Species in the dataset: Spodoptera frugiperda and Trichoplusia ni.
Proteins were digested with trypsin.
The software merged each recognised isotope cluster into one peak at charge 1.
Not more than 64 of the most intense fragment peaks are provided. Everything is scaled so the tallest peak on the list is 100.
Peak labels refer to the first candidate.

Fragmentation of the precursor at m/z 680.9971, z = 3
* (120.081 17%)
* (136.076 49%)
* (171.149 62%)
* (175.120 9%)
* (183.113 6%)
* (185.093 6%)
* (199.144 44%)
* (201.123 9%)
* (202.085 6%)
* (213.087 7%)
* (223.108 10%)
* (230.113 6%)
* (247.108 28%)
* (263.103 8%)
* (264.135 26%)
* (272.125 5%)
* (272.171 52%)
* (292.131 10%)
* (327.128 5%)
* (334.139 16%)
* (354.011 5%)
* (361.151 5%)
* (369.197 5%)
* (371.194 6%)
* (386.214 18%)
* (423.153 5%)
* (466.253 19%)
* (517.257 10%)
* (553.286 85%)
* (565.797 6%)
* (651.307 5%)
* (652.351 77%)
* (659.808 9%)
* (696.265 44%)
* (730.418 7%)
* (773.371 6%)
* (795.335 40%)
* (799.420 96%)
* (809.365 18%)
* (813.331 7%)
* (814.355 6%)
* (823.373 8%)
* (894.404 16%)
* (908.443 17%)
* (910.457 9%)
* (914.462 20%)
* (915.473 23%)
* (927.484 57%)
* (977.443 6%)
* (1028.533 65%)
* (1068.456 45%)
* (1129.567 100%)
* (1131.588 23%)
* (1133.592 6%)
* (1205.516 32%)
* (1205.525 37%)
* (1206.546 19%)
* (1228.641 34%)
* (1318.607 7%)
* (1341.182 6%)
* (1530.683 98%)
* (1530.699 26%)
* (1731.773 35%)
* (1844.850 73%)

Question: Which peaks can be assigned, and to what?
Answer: 175.12 is y1 | 272.17 is y2 | 466.25 is y4 | 553.29 is y5 | 652.35 is y6 | 799.42 is y7 | 927.48 is y8 | 1028.53 is y9 | 1129.57 is y10 | 1228.64 is y11 | 292.13 is b2 | 813.33 is b7 | 910.46 is y8-NH3 | 361.15 is b3-H2O | 696.27 is b6-H2O | 795.34 is b7-H2O | 894.40 is b8-H2O | 264.14 is a2 | 171.15 is internal VV-CO | 183.11 is internal VT-H2O | 199.14 is internal VV | 201.12 is internal VT | 230.11 is internal TQ | 272.13 is internal GDV | 371.19 is internal GDVV | 423.15 is internal SYGD | 120.08 is imm F | 136.08 is imm Y

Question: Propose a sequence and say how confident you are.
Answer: QYSYGDVVTTQFVSGHPR
How sure: confident
Runners-up: n/a

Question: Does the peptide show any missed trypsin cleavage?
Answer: None.

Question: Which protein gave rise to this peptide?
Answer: Neutral ceramidase (LOC113497718, A0A7E5VXZ3, Trichoplusia ni), residues 585 to 602.

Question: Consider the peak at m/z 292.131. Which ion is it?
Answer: Assignment for m/z 292.131: b2, i.e. the first 2 residues (QY), charge 1+.

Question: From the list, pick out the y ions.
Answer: y1, y2, y4, y5, y6, y7, y8, y9, y10 and y11.